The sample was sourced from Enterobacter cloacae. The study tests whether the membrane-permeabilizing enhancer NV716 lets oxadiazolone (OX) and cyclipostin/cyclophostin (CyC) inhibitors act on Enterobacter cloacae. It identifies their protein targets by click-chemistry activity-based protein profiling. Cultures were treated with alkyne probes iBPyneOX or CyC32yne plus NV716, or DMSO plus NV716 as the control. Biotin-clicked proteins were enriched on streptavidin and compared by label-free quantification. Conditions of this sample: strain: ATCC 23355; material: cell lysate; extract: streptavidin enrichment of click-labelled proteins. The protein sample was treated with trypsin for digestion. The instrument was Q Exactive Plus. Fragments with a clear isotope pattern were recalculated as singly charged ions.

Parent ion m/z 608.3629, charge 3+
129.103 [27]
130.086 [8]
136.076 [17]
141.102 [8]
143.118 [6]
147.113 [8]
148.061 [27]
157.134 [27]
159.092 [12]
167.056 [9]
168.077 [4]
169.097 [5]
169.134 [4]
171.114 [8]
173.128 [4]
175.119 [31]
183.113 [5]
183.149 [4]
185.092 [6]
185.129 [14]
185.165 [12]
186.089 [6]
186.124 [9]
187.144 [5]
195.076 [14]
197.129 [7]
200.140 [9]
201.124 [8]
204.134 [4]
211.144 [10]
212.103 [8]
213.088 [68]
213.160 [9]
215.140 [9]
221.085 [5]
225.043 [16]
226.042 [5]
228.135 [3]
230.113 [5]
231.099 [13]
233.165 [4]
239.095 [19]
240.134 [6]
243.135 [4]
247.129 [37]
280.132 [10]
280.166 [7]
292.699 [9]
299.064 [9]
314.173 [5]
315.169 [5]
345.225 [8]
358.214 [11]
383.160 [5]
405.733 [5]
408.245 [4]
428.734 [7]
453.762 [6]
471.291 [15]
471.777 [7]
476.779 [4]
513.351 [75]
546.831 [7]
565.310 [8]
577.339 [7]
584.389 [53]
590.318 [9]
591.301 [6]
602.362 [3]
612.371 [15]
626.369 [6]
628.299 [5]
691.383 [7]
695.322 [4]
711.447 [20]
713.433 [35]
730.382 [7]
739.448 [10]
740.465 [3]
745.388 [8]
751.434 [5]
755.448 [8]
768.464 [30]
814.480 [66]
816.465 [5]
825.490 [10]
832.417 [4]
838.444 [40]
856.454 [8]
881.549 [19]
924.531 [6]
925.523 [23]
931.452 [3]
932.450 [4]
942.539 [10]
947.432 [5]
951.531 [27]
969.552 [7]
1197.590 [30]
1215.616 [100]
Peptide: ALEK[Carbamidomethyl]IVGLQTEAPLKR
Certainty: moderate
Labelled peaks:
- 175.119: y1
- 513.351: y4
- 584.389: y5
- 292.699: y5 2+
- 713.433: y6
- 814.480: y7
- 942.539: y8
- 471.777: y8 2+
- 185.129: b2
- 314.173: b3
- 612.371: b5
- 711.447: b6
- 768.464: b7
- 881.549: b8
- 200.140: y3-NH3 2+
- 924.531: y8-H2O
- 751.434: b7-NH3
- 546.831: b10-H2O 2+
- 157.134: a2
- 740.465: a7
- 602.362: parent-H2O 3+